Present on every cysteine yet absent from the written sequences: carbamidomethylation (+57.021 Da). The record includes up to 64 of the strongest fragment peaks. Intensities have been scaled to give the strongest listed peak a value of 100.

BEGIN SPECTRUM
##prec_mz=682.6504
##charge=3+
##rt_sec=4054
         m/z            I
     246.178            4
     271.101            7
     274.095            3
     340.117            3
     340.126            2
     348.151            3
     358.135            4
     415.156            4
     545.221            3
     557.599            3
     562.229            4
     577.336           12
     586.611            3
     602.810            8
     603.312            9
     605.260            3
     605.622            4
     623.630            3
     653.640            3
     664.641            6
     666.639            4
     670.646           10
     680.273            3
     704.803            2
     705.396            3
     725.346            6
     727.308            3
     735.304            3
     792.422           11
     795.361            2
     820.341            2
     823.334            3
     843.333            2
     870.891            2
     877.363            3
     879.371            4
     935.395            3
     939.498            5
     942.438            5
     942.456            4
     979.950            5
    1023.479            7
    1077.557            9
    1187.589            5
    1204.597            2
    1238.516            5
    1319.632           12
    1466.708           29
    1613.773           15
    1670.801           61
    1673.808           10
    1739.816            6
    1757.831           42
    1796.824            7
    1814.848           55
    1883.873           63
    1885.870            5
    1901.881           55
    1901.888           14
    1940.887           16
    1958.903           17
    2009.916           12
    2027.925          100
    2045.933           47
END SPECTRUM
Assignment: SGSGSGFFDQHFSQPFSVK (prob. 99%)
Modified residues: none; Calculated mass: 2044.9279 Da; Matched intensity: 70%; Backbone bonds with an ion: 14 of 18; Precursor neutral mass: 2044.929 Da; Residues the ladder does not order: Q10-H11, P15-S17, V18-K19
Ions assigned: 246.178 (y(2)); 577.336 (y(5)); 705.396 (y(6)); 792.422 (y(7)); 939.498 (y(8)); 1204.597 (y(10)); 602.810 (y(10)^2+); 1319.632 (y(11)); 1466.708 (y(12)); 1613.773 (y(13)); 1670.801 (y(14)); 1757.831 (y(15)); 1814.848 (y(16)); 605.622 (y(16)^3+); 1901.881 (y(17)); 1958.903 (y(18)); 979.950 (y(18)^2+); 653.640 (y(18)^3+); 727.308 (b(8)); 735.304 (b(14)^2+); 1187.589 (y(10)-17); 725.346 (y(12)-17^2+); 1739.816 (y(15)-18); 870.891 (y(15)-17^2+); 1796.824 (y(16)-18); 1883.873 (y(17)-18); 942.438 (y(17)-18^2+); 1940.887 (y(18)-18); 271.101 (b(4)-18); 358.135 (b(5)-18); 415.156 (b(6)-18); 562.229 (b(7)-18); 545.221 (b(11)-18^2+); 2045.933 (parent); 603.312 (y(10)^2+ isotope)

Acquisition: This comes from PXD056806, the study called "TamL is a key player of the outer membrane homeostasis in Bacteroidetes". Organism: Flavobacterium johnsoniae. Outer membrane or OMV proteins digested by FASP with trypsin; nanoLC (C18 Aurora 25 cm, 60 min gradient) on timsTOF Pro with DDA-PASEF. Sample details: medium: CYE medium. For digestion, trypsin was used. Acquisition was done on timsTOF Pro.